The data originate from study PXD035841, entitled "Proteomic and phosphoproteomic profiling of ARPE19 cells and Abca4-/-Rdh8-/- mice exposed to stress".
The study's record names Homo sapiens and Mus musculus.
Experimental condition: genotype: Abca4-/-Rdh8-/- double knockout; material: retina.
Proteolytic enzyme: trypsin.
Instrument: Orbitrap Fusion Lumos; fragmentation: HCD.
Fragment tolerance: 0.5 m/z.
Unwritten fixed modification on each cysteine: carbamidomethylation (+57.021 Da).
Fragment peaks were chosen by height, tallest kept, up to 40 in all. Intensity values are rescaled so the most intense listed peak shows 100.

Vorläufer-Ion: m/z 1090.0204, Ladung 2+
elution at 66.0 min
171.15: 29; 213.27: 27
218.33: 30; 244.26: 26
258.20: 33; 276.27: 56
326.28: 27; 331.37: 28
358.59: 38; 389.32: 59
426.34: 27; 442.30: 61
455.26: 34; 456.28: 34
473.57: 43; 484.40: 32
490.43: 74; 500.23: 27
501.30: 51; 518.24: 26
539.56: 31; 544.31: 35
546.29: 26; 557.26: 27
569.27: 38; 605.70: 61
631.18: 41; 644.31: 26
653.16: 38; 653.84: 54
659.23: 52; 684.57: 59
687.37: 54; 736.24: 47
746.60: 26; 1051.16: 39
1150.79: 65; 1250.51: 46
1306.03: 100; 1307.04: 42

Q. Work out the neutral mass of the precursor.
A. Multiplying (m/z − 1.00728) by 2 gives a neutral mass of 2178.026 Da.

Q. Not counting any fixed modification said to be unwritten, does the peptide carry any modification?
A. No, none.

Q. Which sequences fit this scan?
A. IGLGCGEGGEVVVTDMDTIEK [very strong]

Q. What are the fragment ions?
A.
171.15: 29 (b2); 213.27: 27 (?)
218.33: 30 (?); 244.26: 26 (?)
258.20: 33 (?); 276.27: 56 (y2)
326.28: 27 (?); 331.37: 28 (?)
358.59: 38 (?); 389.32: 59 (y3)
426.34: 27 (?); 442.30: 61 (?)
455.26: 34 (?); 456.28: 34 (?)
473.57: 43 (?); 484.40: 32 (?)
490.43: 74 (y4); 500.23: 27 (?)
501.30: 51 (b5); 518.24: 26 (?)
539.56: 31 (?); 544.31: 35 (?)
546.29: 26 (?); 557.26: 27 (?)
569.27: 38 (?); 605.70: 61 (?)
631.18: 41 (?); 644.31: 26 (?)
653.16: 38 (?); 653.84: 54 (?)
659.23: 52 (?); 684.57: 59 (?)
687.37: 54 (b7); 736.24: 47 (y6)
746.60: 26 (?); 1051.16: 39 (?)
1150.79: 65 (y10); 1250.51: 46 (?)
1306.03: 100 (?); 1307.04: 42 (?)

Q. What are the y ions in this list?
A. y2, y3, y4, y6 and y10.

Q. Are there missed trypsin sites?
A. No missed cleavages.

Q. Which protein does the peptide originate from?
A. Ubiquitin-like modifier-activating enzyme 1 (Uba1, Q02053, Mus musculus), residues 490 to 510.

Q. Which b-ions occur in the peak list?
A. b2, b5 and b7.